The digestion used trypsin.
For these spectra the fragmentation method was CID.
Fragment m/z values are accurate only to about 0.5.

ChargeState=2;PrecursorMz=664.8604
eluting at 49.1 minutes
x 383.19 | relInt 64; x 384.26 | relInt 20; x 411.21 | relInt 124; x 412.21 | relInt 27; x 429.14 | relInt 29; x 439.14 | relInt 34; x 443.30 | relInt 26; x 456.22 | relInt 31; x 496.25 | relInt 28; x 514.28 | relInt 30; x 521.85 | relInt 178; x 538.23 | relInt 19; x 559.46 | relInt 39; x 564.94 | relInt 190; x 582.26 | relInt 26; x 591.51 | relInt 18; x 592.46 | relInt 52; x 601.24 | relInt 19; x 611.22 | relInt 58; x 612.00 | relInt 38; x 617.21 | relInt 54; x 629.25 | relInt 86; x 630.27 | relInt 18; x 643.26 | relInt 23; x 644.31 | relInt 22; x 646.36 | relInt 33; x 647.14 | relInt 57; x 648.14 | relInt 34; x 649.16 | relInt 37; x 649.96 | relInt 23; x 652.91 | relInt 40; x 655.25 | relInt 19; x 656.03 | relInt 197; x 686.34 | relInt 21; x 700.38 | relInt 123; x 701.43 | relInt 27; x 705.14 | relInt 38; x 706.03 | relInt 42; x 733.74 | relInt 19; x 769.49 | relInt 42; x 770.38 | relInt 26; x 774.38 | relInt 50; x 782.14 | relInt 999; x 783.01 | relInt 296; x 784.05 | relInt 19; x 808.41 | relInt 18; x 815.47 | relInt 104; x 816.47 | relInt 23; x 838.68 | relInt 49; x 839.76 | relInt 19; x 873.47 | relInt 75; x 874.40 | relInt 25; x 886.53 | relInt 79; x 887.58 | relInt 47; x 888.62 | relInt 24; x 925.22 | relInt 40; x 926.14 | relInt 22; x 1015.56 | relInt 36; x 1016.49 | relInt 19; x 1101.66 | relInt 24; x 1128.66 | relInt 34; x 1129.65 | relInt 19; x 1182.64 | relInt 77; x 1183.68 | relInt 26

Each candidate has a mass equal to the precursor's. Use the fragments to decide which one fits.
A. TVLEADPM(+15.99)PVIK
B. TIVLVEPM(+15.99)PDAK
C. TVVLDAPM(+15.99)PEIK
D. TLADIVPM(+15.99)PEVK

It's A: TVLEADPM(+15.99)PVIK. How many b and y ions match? 12 for A, 3 for B, 3 for C and 4 for D.

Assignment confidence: 99%
Fragment annotation:
- b4, 443.30
- y4, 456.22
- b5-H2O, 496.25
- b5, 514.28
- y10²⁺, 564.94
- b6, 629.25
- b6+i, 630.27
- p-H2O²⁺, 656.03
- y6, 700.38
- y6+i, 701.43
- y7, 815.47
- y7+i, 816.47
- b8, 873.47
- b8+i, 874.40
- y8, 886.53
- y8+i, 887.58
- y9, 1015.56
- y9+i, 1016.49
- y10, 1128.66
- y10+i, 1129.65
- b11, 1182.64
- b11+i, 1183.68